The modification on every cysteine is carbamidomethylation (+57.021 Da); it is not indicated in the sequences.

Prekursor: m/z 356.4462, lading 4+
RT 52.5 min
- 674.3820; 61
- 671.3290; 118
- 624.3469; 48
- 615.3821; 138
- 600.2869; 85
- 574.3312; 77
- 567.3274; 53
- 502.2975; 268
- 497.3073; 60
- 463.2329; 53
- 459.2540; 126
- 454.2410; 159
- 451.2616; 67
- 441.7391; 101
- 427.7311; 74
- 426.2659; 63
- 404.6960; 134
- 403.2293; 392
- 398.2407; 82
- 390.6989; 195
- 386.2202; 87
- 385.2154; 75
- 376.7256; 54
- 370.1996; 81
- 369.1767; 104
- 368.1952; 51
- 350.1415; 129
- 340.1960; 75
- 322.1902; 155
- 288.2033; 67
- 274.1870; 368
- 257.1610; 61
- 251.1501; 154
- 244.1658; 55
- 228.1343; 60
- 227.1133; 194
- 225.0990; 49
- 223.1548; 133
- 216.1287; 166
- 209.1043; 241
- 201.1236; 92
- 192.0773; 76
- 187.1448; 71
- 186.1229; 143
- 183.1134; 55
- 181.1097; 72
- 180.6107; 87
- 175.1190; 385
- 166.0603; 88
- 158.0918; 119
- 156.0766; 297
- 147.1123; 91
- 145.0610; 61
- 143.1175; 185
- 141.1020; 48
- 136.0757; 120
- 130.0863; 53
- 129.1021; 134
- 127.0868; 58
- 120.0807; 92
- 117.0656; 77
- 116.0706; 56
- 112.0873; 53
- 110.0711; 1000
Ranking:
1. AHLHPDHLVEVR, probability 0.99
Modified residues: none; Elemental formula: C63H99N21O17; Matched intensity: 48%; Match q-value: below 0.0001; Protein match: Oxysterol-binding protein-related protein 11 (Osbpl11, Q8CI95); Residues: 215-226; Species: Mus musculus; Precursor neutral mass: 1421.756 Da
Fragment matches:
m/z 110.0711: immonium H
m/z 403.2293: y3
m/z 175.1190: y1
m/z 274.1870: y2
m/z 502.2975: y4
m/z 209.1043: b2
m/z 322.1902: b3
m/z 251.1501: int. HL
m/z 615.3821: y5
m/z 404.6960: b7++
m/z 223.1548: int. HL-CO
m/z 158.0918: y1-NH3
m/z 671.3290: b6
m/z 385.2154: y3-H2O
m/z 181.1097: a2
m/z 257.1610: y2-NH3
m/z 376.7256: y6++
m/z 112.0873: immonium R-NH3
m/z 463.2329: int. LHPD

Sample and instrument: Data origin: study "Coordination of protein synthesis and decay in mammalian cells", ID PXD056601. The biological material was derived from Mus musculus. The protease used was trypsin. MS/MS on Orbitrap Exploris 480, fragmentation by HCD.